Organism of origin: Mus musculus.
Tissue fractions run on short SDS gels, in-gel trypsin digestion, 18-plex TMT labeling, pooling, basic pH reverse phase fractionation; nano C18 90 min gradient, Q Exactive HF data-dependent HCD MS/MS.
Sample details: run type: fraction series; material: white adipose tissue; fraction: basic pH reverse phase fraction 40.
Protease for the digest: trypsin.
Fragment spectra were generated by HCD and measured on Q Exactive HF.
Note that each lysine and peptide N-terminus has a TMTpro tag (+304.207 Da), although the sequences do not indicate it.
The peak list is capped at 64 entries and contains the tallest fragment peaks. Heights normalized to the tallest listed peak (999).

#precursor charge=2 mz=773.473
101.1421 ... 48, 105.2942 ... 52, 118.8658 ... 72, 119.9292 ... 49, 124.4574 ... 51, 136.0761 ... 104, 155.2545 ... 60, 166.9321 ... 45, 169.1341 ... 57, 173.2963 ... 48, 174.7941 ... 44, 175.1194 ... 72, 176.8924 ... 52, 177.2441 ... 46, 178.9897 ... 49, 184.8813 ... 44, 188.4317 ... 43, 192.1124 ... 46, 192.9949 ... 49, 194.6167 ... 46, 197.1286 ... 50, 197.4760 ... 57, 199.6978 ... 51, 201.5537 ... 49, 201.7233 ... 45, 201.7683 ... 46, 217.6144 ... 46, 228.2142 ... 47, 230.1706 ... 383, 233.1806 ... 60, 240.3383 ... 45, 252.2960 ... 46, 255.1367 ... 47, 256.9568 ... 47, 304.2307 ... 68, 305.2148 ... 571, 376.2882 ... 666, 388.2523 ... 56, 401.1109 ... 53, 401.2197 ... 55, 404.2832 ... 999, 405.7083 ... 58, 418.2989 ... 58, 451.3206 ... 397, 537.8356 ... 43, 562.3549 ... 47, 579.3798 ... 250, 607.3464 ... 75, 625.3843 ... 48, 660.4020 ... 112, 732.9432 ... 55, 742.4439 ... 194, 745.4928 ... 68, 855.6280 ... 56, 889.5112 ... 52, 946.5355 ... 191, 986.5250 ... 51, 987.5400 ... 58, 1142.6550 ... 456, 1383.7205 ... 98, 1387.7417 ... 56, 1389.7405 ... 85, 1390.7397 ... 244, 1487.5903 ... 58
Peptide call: VPVGFYQK (99%)
Modifications: only the fixed ones; Elemental formula: C62[13C]14H118N12[15N]4O17; Matched intensity: 55%; Protein: Phosphorylase b kinase regulatory subunit alpha, liver isoform (Phka2, Q8BWJ3); Taxon: Mus musculus; Neutral mass: 1544.931 Da; Residues the ladder does not order: P2-V3
What each peak is:
101.1421 ... 48 "?", 105.2942 ... 52 "?", 118.8658 ... 72 "?", 119.9292 ... 49 "?", 124.4574 ... 51 "?", 136.0761 ... 104 "immonium Y", 155.2545 ... 60 "?", 166.9321 ... 45 "?", 169.1341 ... 57 "int PV-28", 173.2963 ... 48 "?", 174.7941 ... 44 "?", 175.1194 ... 72 "?", 176.8924 ... 52 "?", 177.2441 ... 46 "?", 178.9897 ... 49 "?", 184.8813 ... 44 "?", 188.4317 ... 43 "?", 192.1124 ... 46 "?", 192.9949 ... 49 "?", 194.6167 ... 46 "?", 197.1286 ... 50 "int PV", 197.4760 ... 57 "?", 199.6978 ... 51 "?", 201.5537 ... 49 "?", 201.7233 ... 45 "?", 201.7683 ... 46 "?", 217.6144 ... 46 "?", 228.2142 ... 47 "?", 230.1706 ... 383 "?", 233.1806 ... 60 "?", 240.3383 ... 45 "?", 252.2960 ... 46 "?", 255.1367 ... 47 "?", 256.9568 ... 47 "?", 304.2307 ... 68 "?", 305.2148 ... 571 "intact tag", 376.2882 ... 666 "a1", 388.2523 ... 56 "?", 401.1109 ... 53 "?", 401.2197 ... 55 "int PVGF", 404.2832 ... 999 "b1", 405.7083 ... 58 "?", 418.2989 ... 58 "?", 451.3206 ... 397 "y1", 537.8356 ... 43 "?", 562.3549 ... 47 "y2-17", 579.3798 ... 250 "y2", 607.3464 ... 75 "?", 625.3843 ... 48 "?", 660.4020 ... 112 "?", 732.9432 ... 55 "?", 742.4439 ... 194 "y3", 745.4928 ... 68 "?", 855.6280 ... 56 "?", 889.5112 ... 52 "y4", 946.5355 ... 191 "y5", 986.5250 ... 51 "?", 987.5400 ... 58 "?", 1142.6550 ... 456 "y7", 1383.7205 ... 98 "?", 1387.7417 ... 56 "?", 1389.7405 ... 85 "?", 1390.7397 ... 244 "?", 1487.5903 ... 58 "?"